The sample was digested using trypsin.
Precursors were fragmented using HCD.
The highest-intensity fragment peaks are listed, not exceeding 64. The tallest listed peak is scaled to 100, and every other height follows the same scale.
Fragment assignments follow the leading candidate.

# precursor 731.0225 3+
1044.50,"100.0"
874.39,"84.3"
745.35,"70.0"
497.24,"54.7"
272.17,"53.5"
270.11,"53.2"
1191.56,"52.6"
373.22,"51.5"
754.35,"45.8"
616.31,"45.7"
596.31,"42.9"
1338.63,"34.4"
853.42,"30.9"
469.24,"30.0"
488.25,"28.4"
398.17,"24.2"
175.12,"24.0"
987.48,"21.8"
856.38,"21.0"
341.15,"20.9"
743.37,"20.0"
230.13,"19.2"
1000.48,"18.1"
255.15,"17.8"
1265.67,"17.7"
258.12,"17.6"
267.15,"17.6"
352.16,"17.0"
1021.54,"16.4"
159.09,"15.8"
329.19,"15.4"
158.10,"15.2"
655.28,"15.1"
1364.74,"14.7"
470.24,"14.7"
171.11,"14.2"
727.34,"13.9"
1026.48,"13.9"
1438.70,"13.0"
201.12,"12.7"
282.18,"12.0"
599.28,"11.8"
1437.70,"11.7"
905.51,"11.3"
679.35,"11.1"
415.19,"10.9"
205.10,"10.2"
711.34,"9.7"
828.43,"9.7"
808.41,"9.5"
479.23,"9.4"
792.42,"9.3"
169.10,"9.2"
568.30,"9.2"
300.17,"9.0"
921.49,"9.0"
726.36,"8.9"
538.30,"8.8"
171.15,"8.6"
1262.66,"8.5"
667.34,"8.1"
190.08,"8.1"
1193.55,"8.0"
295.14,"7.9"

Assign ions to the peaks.
175.12,y1 +R
272.17,y2 +P
373.22,y3 +T
488.25,y4 +D
616.31,y5 +Q
745.35,y6 +E
874.39,y7 +E
987.48,y8 +L
1044.50,y9 +G
1191.56,y10 +F
1338.63,y11 +F
1437.70,y12 +V
258.12,b2 +WA
655.28,b7
754.35,b8 +V
853.42,b9 +V
1000.48,b10 +F
255.15,y2-NH3
470.24,y4-H2O
599.28,y5-NH3
727.34,y6-H2O
856.38,y7-H2O
1026.48,y9-H2O
230.13,a2
726.36,a8
169.10,int AP
171.11,int GL
205.10,int FG
267.15,int FF-CO
270.11,int PGD
295.14,int FF
341.15,int APGD
352.16,int FFG
398.17,int PGDAG
497.24,int PGDAGV
159.09,immonium W
1438.70,y12 13C

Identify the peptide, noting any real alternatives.
* WAPGDAGVVFFGLEEQDTPR, 99%